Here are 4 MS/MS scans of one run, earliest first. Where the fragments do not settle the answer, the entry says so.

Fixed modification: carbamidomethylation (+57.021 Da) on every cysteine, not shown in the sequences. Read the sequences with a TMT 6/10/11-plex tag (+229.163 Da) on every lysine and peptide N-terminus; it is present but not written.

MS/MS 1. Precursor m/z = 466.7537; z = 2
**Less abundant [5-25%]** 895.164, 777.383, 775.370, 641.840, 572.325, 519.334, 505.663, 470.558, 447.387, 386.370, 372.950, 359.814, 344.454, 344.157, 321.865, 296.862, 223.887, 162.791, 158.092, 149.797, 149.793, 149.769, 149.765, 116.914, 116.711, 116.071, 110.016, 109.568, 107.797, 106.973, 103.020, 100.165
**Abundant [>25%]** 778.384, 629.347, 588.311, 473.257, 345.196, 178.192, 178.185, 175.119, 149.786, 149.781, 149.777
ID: DGAVGER (70%)
Peak annotations: 158.092 y1-NH3+ | 175.119 y1+ | 344.157 y3-NH3+ | 345.196 b1+ | 473.257 b3+ | 572.325 b4+ | 588.311 y6+ | 629.347 b5+

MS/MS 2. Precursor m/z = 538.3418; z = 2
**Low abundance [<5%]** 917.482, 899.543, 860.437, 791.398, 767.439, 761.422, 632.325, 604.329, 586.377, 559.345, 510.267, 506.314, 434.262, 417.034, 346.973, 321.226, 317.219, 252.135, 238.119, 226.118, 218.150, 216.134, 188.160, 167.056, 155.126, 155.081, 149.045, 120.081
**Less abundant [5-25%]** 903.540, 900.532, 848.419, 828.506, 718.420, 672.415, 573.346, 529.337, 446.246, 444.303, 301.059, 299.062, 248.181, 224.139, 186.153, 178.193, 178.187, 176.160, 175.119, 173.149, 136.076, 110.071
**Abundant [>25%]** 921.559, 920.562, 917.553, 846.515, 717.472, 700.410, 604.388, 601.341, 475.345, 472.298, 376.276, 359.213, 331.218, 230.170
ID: not identified

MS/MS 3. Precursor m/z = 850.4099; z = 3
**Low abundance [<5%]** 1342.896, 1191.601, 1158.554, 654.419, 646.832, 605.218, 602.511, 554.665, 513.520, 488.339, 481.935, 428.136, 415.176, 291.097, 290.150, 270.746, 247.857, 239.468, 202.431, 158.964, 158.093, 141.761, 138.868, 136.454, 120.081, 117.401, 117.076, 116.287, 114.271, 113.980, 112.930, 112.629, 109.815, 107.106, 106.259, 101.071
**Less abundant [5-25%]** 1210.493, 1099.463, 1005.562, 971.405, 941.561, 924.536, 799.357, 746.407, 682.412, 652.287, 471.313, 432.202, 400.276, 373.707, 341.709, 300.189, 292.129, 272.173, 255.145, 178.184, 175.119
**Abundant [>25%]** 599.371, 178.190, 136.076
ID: unidentified

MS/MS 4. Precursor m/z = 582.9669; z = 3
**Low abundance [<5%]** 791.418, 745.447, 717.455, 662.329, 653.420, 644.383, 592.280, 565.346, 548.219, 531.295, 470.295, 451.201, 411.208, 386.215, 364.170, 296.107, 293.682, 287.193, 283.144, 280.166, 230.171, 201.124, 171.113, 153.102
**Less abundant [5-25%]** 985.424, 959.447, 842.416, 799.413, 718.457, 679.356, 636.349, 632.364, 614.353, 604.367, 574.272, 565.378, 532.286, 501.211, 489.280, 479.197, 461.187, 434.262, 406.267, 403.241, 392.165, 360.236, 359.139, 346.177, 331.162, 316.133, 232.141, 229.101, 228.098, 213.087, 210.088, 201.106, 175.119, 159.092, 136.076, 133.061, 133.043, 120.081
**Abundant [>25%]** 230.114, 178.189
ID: no reliable match

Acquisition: Taxonomy: Homo sapiens. The study examines how exposure to conventional glucose-based peritoneal dialysis fluid changes the proteome of peritoneal vascular endothelium. Omental arterioles were micro-dissected from biopsies of children on peritoneal dialysis and of age-matched controls with normal renal function, then compared by TMT multiplexed proteomics; a parallel in vitro endothelial cell model tested dialysis fluid with and without alanyl-glutamine. Proteolytic enzyme: trypsin. Note that the data were acquired on Q Exactive with HCD fragmentation.